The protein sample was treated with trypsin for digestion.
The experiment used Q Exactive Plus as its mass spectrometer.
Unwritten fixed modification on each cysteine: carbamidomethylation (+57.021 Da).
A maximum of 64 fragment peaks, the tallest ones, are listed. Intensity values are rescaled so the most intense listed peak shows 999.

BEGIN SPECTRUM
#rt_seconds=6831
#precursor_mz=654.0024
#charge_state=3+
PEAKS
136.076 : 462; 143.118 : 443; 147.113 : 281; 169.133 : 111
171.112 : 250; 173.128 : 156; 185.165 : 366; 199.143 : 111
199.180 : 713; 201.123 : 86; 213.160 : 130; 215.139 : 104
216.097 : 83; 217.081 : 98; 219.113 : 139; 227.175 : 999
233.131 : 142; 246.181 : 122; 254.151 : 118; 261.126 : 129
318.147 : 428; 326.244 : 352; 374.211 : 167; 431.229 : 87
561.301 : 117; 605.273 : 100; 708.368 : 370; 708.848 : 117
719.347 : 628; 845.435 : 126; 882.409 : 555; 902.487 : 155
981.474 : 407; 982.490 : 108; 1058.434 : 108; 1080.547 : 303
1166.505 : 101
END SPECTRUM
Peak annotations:
147.113 → y(1)
246.181 → y(2)
561.301 → y(5)
708.368 → y(6)
845.435 → y(7)
708.848 → y(12)^2+
171.112 → b(2)
318.147 → b(3)
431.229 → b(4)
254.151 → b(3)-CH4SO
143.118 → a(2)
374.211 → internal LM[+15.9949]L
Proposed peptide: GLM[+15.9949]LLLNDTQHFSNNVK (confident)
Mods: oxidation on M3
Intensity explained: 28%
Bonds covered: 9 of 16
Order not fixed by the main ion series: G1-L2, L6-Q10, S13-N15